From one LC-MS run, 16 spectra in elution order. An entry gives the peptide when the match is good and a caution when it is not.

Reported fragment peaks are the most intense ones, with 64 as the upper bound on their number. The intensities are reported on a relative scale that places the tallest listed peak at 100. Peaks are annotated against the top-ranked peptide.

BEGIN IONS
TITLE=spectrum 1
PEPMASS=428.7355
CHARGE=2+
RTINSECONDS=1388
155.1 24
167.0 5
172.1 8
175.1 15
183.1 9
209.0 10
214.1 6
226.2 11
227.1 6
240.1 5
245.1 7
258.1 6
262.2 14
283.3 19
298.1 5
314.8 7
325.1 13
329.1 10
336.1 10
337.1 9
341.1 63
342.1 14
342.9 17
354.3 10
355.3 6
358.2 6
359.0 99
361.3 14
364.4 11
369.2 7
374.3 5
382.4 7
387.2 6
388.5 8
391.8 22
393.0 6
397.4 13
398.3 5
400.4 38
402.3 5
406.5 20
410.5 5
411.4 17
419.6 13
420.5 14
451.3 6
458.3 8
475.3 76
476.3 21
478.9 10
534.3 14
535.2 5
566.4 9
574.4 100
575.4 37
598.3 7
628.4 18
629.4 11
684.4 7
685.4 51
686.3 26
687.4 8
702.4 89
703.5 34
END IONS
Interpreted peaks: 155.1 b(2), 175.1 y(1), 245.1 y(2)-NH3, 262.2 y(2), 283.3 b(3), 354.3 a(4), 361.3 y(3), 382.4 b(4), 400.4 y(7)^2, 419.6 parent-H2O^2, 458.3 y(4)-NH3, 475.3 y(4), 476.3 y(4)+i, 574.4 y(5), 575.4 y(5)+i, 684.4 y(6)-H2O, 685.4 y(6)-NH3, 686.3 y(6)-NH3+i, 702.4 y(6), 703.5 y(6)+i
Peptide matches:
1. GPQVNVSR | confident
PTMs: none
Share of listed intensity explained: 52%
Cleavages seen: 7 of 7
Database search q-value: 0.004

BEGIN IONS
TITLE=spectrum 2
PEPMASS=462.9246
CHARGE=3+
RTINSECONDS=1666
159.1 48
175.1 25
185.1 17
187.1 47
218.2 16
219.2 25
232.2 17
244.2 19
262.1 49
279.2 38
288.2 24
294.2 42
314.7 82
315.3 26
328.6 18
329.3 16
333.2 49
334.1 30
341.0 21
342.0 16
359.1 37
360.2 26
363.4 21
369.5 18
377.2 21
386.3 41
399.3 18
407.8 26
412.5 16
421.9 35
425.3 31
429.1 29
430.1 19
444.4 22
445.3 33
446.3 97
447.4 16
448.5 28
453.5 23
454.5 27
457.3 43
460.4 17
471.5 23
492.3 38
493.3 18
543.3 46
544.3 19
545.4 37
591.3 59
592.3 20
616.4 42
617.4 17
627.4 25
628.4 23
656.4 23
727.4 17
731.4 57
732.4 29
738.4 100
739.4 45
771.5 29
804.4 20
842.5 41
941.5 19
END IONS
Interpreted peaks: 244.2 y(2)-H2O, 262.1 y(2), 314.7 b(8)^3, 333.2 y(3), 377.2 b(6)-H2O^2, 386.3 a(3) or b(6)^2, 421.9 b(7)^2, 446.3 y(4), 447.4 y(4)+i, 457.3 parent-H2O^3, 471.5 b(8)^2, 543.3 b(4), 544.3 b(4)+i, 545.4 y(5), 616.4 y(6), 617.4 y(6)+i, 656.4 b(5), 731.4 y(7), 732.4 y(7)+i, 771.5 b(6), 842.5 b(7), 941.5 b(8)
Peptide matches:
1. RKEELDAVLADK | confident
PTMs: none
Share of listed intensity explained: 41%
Cleavages seen: 7 of 11
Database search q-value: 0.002

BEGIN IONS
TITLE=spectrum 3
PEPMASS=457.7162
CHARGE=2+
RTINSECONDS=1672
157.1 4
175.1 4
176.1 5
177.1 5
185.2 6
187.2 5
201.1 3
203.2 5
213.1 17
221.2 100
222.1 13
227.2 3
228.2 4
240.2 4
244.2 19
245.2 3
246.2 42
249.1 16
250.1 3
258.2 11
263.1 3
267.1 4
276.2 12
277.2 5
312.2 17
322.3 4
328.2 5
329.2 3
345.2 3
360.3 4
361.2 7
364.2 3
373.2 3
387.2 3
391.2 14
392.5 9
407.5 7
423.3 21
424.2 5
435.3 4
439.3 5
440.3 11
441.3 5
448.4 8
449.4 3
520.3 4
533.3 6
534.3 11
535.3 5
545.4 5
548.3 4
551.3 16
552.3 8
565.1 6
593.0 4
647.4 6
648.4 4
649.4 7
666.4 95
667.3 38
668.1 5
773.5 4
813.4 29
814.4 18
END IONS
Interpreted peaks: 221.2 a(2), 249.1 b(2), 258.2 y(2)-H2O, 276.2 y(2), 364.2 b(3), 423.3 y(3), 424.2 y(3)+i, 533.3 y(4)-H2O, 534.3 y(4)-NH3, 535.3 y(4)-NH3+i, 551.3 y(4), 649.4 y(5)-NH3, 666.4 y(5), 667.3 y(5)+i, 813.4 y(6), 814.4 y(6)+i
Peptide matches:
1. TFDQFEK | fairly confident
PTMs: none
Share of listed intensity explained: 55%
Cleavages seen: 5 of 6
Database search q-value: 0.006

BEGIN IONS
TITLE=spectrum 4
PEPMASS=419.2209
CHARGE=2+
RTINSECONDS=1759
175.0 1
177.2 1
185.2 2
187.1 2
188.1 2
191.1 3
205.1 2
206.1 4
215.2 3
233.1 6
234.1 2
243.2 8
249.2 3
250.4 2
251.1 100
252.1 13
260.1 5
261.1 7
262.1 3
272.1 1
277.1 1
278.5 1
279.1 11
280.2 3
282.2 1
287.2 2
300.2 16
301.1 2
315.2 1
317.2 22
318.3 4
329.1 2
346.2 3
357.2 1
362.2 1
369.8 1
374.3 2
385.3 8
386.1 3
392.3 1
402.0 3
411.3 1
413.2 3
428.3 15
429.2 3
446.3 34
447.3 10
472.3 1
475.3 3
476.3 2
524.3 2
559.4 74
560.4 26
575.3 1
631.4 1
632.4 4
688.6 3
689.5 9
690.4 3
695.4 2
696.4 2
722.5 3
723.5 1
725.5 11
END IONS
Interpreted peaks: 243.2 y(2)-NH3, 251.1 a(2), 260.1 y(2), 261.1 b(2)-H2O, 279.1 b(2), 300.2 y(3)-NH3, 317.2 y(3), 428.3 y(4)-H2O, 446.3 y(4), 447.3 y(4)+i, 559.4 y(5), 560.4 y(5)+i, 722.5 y(6), 723.5 y(6)+i
Peptide matches:
1. DYIEGIK | fairly confident
PTMs: none
Share of listed intensity explained: 70%
Cleavages seen: 5 of 6
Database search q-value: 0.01

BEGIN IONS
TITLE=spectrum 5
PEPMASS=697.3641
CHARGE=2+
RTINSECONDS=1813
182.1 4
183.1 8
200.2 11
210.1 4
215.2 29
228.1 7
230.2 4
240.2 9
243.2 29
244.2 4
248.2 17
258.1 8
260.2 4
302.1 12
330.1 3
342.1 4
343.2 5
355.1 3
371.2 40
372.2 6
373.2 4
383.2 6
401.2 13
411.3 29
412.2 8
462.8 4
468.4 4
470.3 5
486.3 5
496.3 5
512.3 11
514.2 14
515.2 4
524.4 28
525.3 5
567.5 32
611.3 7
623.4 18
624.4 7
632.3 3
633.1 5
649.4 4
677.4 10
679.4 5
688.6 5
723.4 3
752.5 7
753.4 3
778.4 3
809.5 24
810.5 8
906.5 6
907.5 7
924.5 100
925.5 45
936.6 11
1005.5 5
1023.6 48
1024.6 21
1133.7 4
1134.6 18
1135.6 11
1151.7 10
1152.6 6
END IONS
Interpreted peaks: no assignments
Peptide matches: unidentified

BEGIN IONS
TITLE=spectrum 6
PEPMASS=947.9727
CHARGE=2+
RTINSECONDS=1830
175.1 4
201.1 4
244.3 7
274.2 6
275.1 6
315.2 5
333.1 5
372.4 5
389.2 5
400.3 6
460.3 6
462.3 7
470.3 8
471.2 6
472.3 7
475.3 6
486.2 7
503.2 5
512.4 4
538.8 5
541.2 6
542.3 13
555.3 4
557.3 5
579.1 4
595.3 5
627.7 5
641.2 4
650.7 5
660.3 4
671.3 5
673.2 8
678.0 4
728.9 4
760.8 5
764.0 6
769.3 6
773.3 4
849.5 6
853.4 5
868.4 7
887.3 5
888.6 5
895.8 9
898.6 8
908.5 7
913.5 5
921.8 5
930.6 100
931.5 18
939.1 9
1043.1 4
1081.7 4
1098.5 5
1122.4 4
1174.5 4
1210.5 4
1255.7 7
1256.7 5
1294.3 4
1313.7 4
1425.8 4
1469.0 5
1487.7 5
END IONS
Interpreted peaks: no assignments
Peptide matches: not identified

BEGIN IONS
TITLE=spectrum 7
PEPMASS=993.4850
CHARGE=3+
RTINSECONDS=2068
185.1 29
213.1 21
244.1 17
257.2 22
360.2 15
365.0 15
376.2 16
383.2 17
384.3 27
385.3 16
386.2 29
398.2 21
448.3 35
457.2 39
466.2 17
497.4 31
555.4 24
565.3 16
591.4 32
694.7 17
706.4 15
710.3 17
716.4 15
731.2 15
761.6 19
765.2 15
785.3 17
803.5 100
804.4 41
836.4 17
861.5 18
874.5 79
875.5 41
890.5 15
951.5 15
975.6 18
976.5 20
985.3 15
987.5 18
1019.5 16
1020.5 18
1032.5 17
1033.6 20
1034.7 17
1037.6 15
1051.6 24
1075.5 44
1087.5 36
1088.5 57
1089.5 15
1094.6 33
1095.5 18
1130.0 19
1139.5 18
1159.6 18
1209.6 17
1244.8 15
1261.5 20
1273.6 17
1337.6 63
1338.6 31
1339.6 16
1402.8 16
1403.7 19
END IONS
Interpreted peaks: 213.1 b(2), 376.2 y(4), 497.4 b(6), 591.4 y(7), 706.4 y(8), 765.2 b(15)^2, 803.5 y(9), 804.4 y(9)+i, 874.5 y(10), 875.5 y(10)+i, 987.5 parent-H2O^3, 1019.5 y(11)-H2O, 1033.6 b(11)-H2O, 1037.6 y(11), 1051.6 b(11), 1088.5 b(22)^2, 1094.6 y(12), 1095.5 y(12)+i, 1209.6 y(13), 1337.6 y(15), 1338.6 y(15)+i
Peptide matches:
1. VIVGGAPVTQEYANEIGADGYAPDAGSSAAK | fairly confident
PTMs: none
Share of listed intensity explained: 45%
Cleavages seen: 13 of 30
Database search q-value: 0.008

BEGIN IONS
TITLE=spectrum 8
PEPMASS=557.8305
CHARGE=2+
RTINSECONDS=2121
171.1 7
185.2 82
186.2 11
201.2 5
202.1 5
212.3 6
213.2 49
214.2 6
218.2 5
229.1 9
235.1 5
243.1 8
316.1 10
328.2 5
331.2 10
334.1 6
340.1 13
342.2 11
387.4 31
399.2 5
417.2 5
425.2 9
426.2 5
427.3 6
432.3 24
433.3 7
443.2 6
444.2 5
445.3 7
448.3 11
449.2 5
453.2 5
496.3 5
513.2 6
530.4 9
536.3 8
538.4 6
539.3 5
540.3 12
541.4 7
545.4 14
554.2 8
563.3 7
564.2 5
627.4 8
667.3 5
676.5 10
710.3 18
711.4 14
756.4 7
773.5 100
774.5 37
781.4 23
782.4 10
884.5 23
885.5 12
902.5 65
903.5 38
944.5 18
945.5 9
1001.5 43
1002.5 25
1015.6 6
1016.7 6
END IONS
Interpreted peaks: 185.2 a(2), 201.2 y(2)-NH3, 213.2 b(2), 218.2 y(2), 331.2 y(3), 342.2 b(3), 387.4 y(7)^2, 432.3 y(4), 433.3 y(4)+i, 545.4 y(5), 676.5 y(6), 773.5 y(7), 774.5 y(7)+i, 884.5 y(8)-H2O, 902.5 y(8), 903.5 y(8)+i, 1015.6 y(9)
Peptide matches:
1. VIEPMITLAK | confident
PTMs: none
Share of listed intensity explained: 54%
Cleavages seen: 8 of 9
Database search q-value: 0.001

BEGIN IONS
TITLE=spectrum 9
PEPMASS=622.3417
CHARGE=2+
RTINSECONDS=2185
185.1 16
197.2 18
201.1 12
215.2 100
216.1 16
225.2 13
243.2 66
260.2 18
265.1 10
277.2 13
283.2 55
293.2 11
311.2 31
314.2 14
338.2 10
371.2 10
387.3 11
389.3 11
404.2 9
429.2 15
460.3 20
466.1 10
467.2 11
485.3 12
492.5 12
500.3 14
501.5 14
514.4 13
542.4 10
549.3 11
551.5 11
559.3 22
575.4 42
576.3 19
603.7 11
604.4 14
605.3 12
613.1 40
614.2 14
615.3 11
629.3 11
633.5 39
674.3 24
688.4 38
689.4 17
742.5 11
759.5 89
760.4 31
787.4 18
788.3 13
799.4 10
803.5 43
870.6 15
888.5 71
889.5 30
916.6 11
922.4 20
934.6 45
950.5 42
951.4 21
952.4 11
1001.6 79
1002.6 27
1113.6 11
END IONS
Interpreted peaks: 215.2 a(2), 225.2 b(2)-H2O, 243.2 b(2), 260.2 y(2), 338.2 b(3)-H2O, 371.2 y(3)-H2O or y(7)-H2O^2, 389.3 y(3), 460.3 y(4), 467.2 b(4)-H2O, 485.3 b(4), 501.5 y(9)^2, 575.4 y(5), 576.3 y(5)+i, 613.1 parent-H2O^2, 688.4 y(6), 689.4 y(6)+i, 759.5 y(7), 760.4 y(7)+i, 888.5 y(8), 889.5 y(8)+i, 1001.6 y(9), 1002.6 y(9)+i
Peptide matches:
1. EILEAIDAEIK | confident
PTMs: none
Share of listed intensity explained: 51%
Cleavages seen: 8 of 10
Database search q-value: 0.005

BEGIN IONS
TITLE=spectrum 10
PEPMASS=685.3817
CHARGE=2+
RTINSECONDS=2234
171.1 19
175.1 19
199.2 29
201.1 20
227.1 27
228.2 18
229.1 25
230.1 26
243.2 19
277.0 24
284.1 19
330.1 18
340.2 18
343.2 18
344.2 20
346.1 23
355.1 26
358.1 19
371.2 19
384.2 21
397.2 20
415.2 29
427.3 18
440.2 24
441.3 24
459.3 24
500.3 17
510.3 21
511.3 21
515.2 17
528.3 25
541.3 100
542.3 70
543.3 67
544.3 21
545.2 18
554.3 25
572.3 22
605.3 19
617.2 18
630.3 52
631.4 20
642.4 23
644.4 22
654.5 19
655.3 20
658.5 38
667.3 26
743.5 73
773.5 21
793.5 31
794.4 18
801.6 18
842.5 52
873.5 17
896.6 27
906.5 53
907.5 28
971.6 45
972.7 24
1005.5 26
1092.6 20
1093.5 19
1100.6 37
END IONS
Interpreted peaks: 171.1 b(2), 371.2 a(4), 500.3 a(5), 510.3 b(5)-H2O, 528.3 b(5), 630.3 y(6), 631.4 y(6)+i, 743.5 y(7), 842.5 y(8), 906.5 b(9)-H2O, 907.5 b(9)-H2O+i, 971.6 y(9), 972.7 y(9)+i, 1100.6 y(10)
Peptide matches:
1. LGVEEVLSPLADK | fairly confident
PTMs: none
Share of listed intensity explained: 28%
Cleavages seen: 6 of 12
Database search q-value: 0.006

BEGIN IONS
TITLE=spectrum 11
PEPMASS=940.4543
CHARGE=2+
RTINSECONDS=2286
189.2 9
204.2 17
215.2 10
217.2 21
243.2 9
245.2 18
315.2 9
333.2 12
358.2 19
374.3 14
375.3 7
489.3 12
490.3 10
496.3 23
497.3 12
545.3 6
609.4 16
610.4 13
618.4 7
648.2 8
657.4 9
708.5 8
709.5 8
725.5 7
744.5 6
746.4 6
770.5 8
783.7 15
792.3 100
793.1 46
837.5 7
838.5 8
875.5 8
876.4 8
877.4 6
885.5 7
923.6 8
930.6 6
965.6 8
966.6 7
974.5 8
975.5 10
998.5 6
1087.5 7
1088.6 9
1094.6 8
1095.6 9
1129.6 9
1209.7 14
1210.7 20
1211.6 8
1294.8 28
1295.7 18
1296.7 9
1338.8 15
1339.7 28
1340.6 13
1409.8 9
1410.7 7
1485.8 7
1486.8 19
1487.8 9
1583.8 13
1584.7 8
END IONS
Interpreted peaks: 215.2 a(2), 243.2 b(2), 358.2 b(3), 648.2 y(11)^2, 657.4 y(5), 770.5 y(6), 885.5 y(7), 998.5 y(8), 1294.8 y(11), 1295.7 y(11)+i, 1409.8 y(12), 1410.7 y(12)+i
Peptide matches:
1. LEDLDPAQLDLSYMEK | fairly confident
PTMs: none
Share of listed intensity explained: 17%
Cleavages seen: 8 of 15
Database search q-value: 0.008

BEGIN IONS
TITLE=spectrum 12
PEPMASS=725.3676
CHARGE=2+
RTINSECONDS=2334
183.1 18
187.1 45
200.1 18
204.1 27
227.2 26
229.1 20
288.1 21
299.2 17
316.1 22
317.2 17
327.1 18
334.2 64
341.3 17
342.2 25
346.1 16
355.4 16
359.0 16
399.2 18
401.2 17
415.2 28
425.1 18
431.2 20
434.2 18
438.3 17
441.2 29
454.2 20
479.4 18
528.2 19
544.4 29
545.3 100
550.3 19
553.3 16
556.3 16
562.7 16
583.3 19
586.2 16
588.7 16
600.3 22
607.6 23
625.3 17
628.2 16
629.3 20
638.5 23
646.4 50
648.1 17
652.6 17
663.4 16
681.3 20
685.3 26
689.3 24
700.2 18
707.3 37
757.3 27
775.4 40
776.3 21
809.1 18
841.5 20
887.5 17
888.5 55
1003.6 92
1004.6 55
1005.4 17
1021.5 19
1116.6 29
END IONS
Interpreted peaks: 187.1 b(2), 204.1 y(2), 299.2 y(3)-H2O, 316.1 b(3)-H2O, 334.2 b(3), 544.4 b(5)-H2O, 545.3 y(5), 646.4 y(6), 775.4 y(7), 776.3 y(7)+i, 888.5 y(8), 1003.6 y(9), 1004.6 y(9)+i, 1116.6 y(10)
Peptide matches:
1. EGFIDIETPMLGK | confident
PTMs: none
Share of listed intensity explained: 40%
Cleavages seen: 8 of 12
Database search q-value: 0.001

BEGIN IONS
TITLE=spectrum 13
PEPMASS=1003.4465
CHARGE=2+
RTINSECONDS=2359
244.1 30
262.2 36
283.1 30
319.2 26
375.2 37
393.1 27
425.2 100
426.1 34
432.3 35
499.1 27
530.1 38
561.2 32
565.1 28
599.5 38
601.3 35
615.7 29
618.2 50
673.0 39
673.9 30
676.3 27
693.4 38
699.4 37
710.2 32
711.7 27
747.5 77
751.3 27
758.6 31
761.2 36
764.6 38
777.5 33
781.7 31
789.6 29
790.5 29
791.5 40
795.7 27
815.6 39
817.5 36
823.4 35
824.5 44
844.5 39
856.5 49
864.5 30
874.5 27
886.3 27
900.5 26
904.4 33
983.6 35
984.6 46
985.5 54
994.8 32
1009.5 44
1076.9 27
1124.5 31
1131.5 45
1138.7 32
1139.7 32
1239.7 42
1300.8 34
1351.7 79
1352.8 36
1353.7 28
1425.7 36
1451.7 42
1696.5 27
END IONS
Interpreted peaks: 283.1 a(2), 319.2 y(3), 425.2 b(3), 426.1 b(3)+i, 432.3 y(4), 561.2 y(5), 676.3 y(6), 751.3 b(6)-NH3, 791.5 y(14)^2, 823.4 y(7), 864.5 b(7)-H2O, 994.8 parent-H2O^2, 1009.5 y(9), 1124.5 y(10), 1351.7 y(12), 1352.8 y(12)+i
Peptide matches:
1. YFNMVLNDADFDEIDGK | confident
PTMs: none
Share of listed intensity explained: 27%
Cleavages seen: 9 of 16
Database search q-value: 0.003

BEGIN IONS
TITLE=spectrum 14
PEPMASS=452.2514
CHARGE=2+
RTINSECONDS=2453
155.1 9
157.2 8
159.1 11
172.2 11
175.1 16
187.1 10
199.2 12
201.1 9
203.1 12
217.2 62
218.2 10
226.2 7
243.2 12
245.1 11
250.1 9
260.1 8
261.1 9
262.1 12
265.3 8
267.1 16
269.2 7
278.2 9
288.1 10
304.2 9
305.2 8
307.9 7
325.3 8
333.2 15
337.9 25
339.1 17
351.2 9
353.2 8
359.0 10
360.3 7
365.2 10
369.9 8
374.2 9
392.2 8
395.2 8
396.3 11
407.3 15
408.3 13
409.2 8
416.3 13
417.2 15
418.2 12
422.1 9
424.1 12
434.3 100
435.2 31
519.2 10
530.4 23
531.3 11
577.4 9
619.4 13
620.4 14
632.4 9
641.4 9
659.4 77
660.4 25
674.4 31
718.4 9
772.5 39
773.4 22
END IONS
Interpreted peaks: no assignments
Peptide matches: unknown

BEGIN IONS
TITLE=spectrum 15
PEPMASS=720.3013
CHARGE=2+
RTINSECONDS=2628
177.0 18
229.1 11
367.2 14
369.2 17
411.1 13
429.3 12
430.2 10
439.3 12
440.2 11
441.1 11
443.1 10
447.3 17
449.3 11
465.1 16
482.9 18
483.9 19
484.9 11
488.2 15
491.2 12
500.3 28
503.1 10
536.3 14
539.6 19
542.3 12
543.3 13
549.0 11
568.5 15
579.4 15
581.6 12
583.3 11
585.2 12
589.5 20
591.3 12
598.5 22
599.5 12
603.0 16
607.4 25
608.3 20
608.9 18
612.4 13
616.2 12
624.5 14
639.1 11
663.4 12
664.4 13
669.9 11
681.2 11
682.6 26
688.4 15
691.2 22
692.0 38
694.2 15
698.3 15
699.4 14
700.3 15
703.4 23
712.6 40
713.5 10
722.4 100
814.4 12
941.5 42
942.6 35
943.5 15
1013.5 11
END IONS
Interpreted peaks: no assignments
Peptide matches: unknown

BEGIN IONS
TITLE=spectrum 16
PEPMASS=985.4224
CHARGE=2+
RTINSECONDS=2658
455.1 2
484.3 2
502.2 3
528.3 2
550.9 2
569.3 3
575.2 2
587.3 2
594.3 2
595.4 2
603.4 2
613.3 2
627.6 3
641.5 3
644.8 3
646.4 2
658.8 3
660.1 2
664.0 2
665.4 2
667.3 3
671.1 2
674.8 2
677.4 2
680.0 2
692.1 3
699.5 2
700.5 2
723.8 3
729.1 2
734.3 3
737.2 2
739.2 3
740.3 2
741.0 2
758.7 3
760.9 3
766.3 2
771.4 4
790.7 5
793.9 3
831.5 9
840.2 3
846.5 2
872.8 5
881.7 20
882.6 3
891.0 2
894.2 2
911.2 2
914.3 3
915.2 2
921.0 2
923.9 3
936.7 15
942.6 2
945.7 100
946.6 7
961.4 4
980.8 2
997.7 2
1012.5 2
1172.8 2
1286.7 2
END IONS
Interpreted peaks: no assignments
Peptide matches: not identified

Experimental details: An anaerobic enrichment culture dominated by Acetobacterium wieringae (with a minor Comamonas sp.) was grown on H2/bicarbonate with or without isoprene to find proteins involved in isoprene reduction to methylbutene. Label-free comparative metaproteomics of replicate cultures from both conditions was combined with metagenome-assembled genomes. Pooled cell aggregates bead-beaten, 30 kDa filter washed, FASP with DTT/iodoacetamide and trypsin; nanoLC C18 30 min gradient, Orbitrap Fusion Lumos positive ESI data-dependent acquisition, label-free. Recorded for this sample: organism: enrichment culture (Acetobacterium wieringae and Comamonas sp.); material: cells; medium: H2/bicarbonate minimal medium; treatment: no isoprene; time: 10 days. Protease: trypsin. How were the spectra acquired? On Orbitrap Fusion Lumos, using HCD. Expect fragment mass errors of up to 0.5 m/z.